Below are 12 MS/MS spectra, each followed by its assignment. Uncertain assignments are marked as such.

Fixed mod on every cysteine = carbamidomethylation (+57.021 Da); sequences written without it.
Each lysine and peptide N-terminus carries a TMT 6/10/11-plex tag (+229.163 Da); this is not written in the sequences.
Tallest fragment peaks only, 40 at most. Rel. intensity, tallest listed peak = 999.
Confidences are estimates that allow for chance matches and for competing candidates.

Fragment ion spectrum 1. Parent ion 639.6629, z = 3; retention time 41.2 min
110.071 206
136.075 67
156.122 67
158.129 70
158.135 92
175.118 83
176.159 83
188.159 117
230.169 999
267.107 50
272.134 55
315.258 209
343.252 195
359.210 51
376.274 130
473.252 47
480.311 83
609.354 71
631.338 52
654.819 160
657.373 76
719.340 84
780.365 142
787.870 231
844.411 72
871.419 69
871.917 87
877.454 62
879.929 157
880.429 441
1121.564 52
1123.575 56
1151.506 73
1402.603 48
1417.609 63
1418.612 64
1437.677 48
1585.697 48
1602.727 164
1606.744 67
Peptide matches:
  LHEYNTQFQEK with a sodium ion in place of a proton (+21.982 Da) (unlocalised) [0.25]
  another sequence or form [0.75]
Peak labels:
  230.169 whole tag
  787.870 y10²⁺
  315.258 a1
  110.071 H immonium
  343.252 b1
  654.819 y8²⁺
  376.274 y1
  719.340 y9²⁺
  480.311 b2
  609.354 b3
  136.075 Y immonium
  1437.677 y9

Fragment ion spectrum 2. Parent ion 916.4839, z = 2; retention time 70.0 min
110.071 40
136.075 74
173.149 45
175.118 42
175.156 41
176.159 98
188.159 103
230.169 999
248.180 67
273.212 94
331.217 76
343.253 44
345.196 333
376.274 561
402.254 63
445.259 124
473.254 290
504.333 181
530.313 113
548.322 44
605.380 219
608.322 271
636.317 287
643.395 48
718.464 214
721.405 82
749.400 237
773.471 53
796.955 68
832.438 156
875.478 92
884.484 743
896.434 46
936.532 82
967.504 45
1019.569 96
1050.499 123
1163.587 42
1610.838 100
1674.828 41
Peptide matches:
  TAQIMFQ[Deamidated]AYGDK [0.80]
  TAQIMFQAYGDK as its M+1 isotope [0.10]
A deamidated peptide is hard to tell from a heavier isotope of the unmodified one.
Peak labels (top candidate):
  230.169 whole tag
  376.274 y1
  530.313 b3
  331.217 b1
  136.075 Y immonium
  402.254 b2
  643.395 b4
  548.322 y3

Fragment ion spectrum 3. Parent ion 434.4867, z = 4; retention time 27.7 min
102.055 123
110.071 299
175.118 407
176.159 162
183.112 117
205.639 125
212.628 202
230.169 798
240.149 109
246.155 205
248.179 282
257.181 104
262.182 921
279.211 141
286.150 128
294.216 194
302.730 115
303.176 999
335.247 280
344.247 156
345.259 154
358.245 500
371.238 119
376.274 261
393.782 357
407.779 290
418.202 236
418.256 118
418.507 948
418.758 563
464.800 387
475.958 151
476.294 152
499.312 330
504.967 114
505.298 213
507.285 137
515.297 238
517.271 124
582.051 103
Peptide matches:
  KQVNCEVDQR as its M+1 isotope [0.98]
Peak labels:
  303.176 y2
  230.169 whole tag
  358.245 b2²⁺
  175.118 y1
  464.800 b4²⁺
  407.779 b3²⁺
  418.202 y3
  294.216 b1²⁺
  286.150 y2-NH3
  517.271 y4
  102.055 E immonium

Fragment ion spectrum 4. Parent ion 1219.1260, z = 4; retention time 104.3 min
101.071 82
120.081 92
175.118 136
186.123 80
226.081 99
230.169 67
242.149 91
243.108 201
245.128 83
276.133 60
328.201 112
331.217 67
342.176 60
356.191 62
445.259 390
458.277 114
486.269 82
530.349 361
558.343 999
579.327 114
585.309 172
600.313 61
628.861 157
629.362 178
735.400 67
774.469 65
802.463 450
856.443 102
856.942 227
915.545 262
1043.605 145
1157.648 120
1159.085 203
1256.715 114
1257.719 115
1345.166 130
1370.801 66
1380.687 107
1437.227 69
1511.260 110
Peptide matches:
  TNIPFLQNVLNNQQFLAGTVDTQFIDENPELFQ[Deamidated]LRPAQNR [0.60]
  TNIPFLQNVLNNQQFLAGTVDTQFIDEN[Deamidated]PELFQLRPAQNR [0.10]
  TNIPFLQNVLNNQQFLAGTVDTQ[Deamidated]FIDENPELFQLRPAQNR [0.05]
  another sequence or form [0.25]
The site of the modification is ambiguous.
Peak labels (top candidate):
  558.343 b3
  802.463 b5
  445.259 b2
  530.349 a3
  915.545 b6
  856.942 y14²⁺
  1159.085 y19²⁺
  243.108 internal QN
  585.309 y5
  1043.605 b7
  175.118 y1
  1345.166 y23²⁺
  1157.648 b8
  1257.719 b9 M+1
  1256.715 b9
  1380.687 y24²⁺
  120.081 F immonium
  242.149 internal LQ
  245.128 internal PF
  486.269 internal PFLQ
  101.071 Q immonium
  1437.227 y25²⁺
  331.217 b1
  735.400 y12²⁺
  230.169 whole tag
  774.469 a5
  356.191 internal LQN
  600.313 internal PFLQN
  342.176 internal QNV
  276.133 internal QF

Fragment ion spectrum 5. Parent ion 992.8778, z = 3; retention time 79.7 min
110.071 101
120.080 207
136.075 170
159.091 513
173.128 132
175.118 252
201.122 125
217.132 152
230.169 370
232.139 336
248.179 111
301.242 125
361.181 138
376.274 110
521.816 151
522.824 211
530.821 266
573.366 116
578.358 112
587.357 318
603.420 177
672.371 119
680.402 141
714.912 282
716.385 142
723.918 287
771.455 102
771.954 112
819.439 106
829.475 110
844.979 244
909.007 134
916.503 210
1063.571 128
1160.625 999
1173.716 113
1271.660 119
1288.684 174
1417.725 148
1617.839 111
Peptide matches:
  KP[Oxidation]SSVSLWSLEQPFSIELIEGR [0.50]
  KPSSVSLW[Oxidation]SLEQPFSIELIEGR [0.20]
  another sequence or form [0.30]
The site of the modification is ambiguous.
Peak labels (top candidate):
  1160.625 y10
  159.091 W immonium
  230.169 whole tag
  232.139 y2
  723.918 b9²⁺
  714.912 b9-H2O²⁺
  530.821 b6²⁺
  175.118 y1
  844.979 b11²⁺
  916.503 y8
  120.080 F immonium
  1288.684 y11
  521.816 b6-H2O²⁺
  1417.725 y12
  716.385 y6
  680.402 b8²⁺
  361.181 y3
  909.007 b12²⁺
  173.128 internal SL-CO
  1063.571 y9
  201.122 internal SL
  1271.660 y11-NH3
  1173.716 b7
  771.954 b10-H2O²⁺ M+1
  578.358 b7-H2O²⁺
  1617.839 y14
  829.475 y7
  771.455 b10-H2O²⁺

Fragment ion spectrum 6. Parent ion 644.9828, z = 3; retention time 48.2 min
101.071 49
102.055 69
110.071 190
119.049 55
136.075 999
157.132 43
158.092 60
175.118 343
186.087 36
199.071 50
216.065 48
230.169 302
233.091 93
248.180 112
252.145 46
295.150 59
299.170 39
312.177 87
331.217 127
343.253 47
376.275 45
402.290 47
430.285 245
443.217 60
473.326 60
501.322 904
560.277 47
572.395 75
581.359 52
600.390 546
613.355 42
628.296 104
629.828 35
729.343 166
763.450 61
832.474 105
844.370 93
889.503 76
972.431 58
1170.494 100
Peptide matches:
  TVAVYS[Dehydrated]EQDTGQMHR [0.80]
  TVAVYSE[Dehydrated]QDTGQMHR [0.10]
The site of the modification is ambiguous.
Peak labels (top candidate):
  136.075 Y immonium
  501.322 b3
  600.390 b4
  175.118 y1
  230.169 whole tag
  430.285 b2
  110.071 H immonium
  729.343 y6
  331.217 b1
  832.474 b6
  628.296 y5
  1170.494 y10
  844.370 y7
  233.091 internal YS[Dehydrated]
  312.177 y2
  572.395 a4
  102.055 E immonium
  763.450 b5
  443.217 y3
  473.326 a3
  158.092 y1-NH3
  295.150 y2-NH3
  972.431 y8
  199.071 internal S[Dehydrated]E
  101.071 Q immonium
  402.290 a2
  186.087 internal GQ

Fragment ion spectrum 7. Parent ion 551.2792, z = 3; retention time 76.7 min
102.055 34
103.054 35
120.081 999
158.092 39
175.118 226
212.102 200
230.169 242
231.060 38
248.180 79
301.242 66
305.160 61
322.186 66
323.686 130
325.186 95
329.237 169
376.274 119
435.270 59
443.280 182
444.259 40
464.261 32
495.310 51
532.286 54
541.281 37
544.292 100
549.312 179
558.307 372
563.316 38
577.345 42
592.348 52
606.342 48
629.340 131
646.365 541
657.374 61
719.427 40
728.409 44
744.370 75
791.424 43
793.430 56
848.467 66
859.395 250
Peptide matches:
  VNN[Deamidated]ADDFPNLFR [0.95]
Peak labels:
  120.081 F immonium
  646.365 y5
  558.307 b3
  859.395 b6
  230.169 whole tag
  175.118 y1
  212.102 internal PN
  443.280 b2
  549.312 y4
  329.237 b1
  629.340 b4
  323.686 y5²⁺
  325.186 internal PNL
  744.370 b5
  322.186 y2
  301.242 a1
  305.160 y2-NH3
  435.270 y3
  793.430 y6
  532.286 y4-NH3
  158.092 y1-NH3
  231.060 internal DD
  541.281 b3-NH3

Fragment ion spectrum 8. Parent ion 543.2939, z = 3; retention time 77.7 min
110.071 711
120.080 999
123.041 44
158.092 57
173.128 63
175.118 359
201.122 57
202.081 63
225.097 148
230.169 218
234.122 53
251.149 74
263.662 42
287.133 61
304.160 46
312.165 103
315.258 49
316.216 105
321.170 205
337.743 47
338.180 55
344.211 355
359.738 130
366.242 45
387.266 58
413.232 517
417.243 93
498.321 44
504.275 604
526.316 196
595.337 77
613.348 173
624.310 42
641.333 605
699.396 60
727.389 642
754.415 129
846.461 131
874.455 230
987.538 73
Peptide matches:
  NS[Dehydrated]ISNFLHSLER [0.90]
Peak labels:
  120.080 F immonium
  110.071 H immonium
  727.389 b5
  641.333 y5
  504.275 y4
  413.232 b2
  175.118 y1
  344.211 b1
  874.455 b6
  230.169 whole tag
  321.170 y5²⁺
  526.316 b3
  613.348 b4
  225.097 internal HS
  846.461 a6
  754.415 y6
  316.216 a1
  312.165 y5-H2O²⁺
  417.243 y3
  595.337 b4-H2O
  251.149 internal LH
  987.538 b7
  173.128 internal IS-CO
  202.081 internal SN
  287.133 y2-NH3
  699.396 a5
  158.092 y1-NH3
  201.122 internal IS
  338.180 internal LHS
  304.160 y2
  498.321 a3
  624.310 y5-NH3

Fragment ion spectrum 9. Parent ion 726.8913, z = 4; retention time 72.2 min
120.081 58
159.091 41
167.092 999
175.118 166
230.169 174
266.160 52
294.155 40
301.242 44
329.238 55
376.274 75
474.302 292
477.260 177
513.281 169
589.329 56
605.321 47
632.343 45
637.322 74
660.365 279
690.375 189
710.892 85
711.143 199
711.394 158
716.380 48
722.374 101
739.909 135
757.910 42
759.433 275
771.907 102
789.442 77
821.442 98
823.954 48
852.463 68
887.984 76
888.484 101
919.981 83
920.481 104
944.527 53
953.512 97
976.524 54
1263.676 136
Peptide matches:
  VQAERPDT[Dehydrated]MLGVVCGALHVADVSLR [0.30]
  another sequence or form [0.70]
Peak labels:
  474.302 y4
  660.365 y6
  759.433 y7
  230.169 whole tag
  513.281 b7²⁺
  175.118 y1
  589.329 y5
  329.238 b1
  301.242 a1

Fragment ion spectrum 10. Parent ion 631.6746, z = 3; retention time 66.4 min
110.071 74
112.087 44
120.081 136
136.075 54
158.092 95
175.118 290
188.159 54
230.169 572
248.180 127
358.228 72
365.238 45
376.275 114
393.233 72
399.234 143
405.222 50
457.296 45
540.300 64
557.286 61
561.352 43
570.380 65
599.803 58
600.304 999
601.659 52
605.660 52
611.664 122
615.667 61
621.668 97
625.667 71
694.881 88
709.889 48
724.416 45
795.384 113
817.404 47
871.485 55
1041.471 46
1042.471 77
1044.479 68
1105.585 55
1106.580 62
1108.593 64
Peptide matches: no peptide assigned

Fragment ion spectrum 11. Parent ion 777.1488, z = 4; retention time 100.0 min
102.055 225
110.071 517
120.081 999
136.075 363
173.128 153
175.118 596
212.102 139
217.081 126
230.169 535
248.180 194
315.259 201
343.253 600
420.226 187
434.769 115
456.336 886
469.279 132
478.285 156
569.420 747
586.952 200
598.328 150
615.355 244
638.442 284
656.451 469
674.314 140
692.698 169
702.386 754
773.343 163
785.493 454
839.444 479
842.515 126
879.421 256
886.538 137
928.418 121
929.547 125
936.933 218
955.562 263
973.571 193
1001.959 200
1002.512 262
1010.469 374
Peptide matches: no peptide assigned

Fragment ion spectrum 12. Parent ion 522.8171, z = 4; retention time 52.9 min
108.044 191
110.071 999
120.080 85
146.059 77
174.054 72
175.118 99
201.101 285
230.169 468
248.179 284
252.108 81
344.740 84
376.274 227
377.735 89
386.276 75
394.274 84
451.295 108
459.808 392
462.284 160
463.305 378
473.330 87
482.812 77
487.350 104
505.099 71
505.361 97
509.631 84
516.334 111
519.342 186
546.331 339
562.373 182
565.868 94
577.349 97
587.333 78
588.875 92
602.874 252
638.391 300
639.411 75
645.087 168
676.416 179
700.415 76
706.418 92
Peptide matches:
  TKVNW[Trp->Kynurenin]LAHNVSK [0.90]
Peak labels:
  110.071 H immonium
  230.169 whole tag
  463.305 y2
  546.331 b5²⁺
  638.391 b7²⁺
  602.874 b6²⁺
  376.274 y1
  562.373 y3
  676.416 y4
  451.295 b4²⁺
  344.740 b2²⁺
  394.274 b3²⁺
  509.631 b9³⁺
  252.108 internal HN

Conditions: The sample analysed here came from Mus musculus. Streptavidin pull-down of p110δ-AviTag or control from lysates; in-gel trypsin digestion; TMT10plex labelling; high-pH reversed-phase fractionation; nLC-MS/MS on Q Exactive Plus with HCD. Sample conditions: material: CD4+ T cell blasts; extract: streptavidin affinity purification; mixed: p110δ-AviTag vs control pull-down, unstimulated vs TCR-stimulated. Digested with trypsin. Fragmentation was carried out by HCD, with Q Exactive Plus as the instrument.